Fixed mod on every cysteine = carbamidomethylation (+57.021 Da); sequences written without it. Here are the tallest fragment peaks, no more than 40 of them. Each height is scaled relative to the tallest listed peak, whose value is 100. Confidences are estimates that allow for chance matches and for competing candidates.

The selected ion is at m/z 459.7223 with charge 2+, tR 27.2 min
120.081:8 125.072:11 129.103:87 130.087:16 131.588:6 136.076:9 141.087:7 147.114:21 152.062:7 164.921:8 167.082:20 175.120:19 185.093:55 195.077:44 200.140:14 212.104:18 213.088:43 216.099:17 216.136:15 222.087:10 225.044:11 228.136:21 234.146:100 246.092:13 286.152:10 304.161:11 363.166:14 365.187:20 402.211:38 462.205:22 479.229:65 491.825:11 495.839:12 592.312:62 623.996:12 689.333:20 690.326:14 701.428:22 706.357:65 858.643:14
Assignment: DPNLNMSK
Reliability: firm
Mods: none
Elemental formula: C37H63N11O14S
Theoretical neutral mass: 917.4277 Da
Intensity explained: 75%
Backbone bonds with an ion: 7 of 7
Protein: Potassium voltage-gated channel subfamily A member 10 (KCNA10, Q16322)
Protein's organism: Homo sapiens
Precursor neutral mass: 917.430 Da
Order not shown by the fragments: none
Interpreted peaks:
y(1) 147.114
y(2) 234.146
y(3) 365.187
y(4) 479.229
y(5) 592.312
y(6) 706.357
y(7)++ 402.211
b(2) 213.088
y(1)-H2O 129.103
y(1)-NH3 130.087
y(2)-H2O 216.136
y(4)-NH3 462.205
y(6)-NH3 689.333
b(2)-H2O 195.077
a(2) 185.093
int(NL-CO) 200.140
int(PN) 212.104
int(NL) 228.136
int(NM) 246.092

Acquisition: Organism: Homo sapiens. enzyme=trypsin. Fragmentation type: HCD.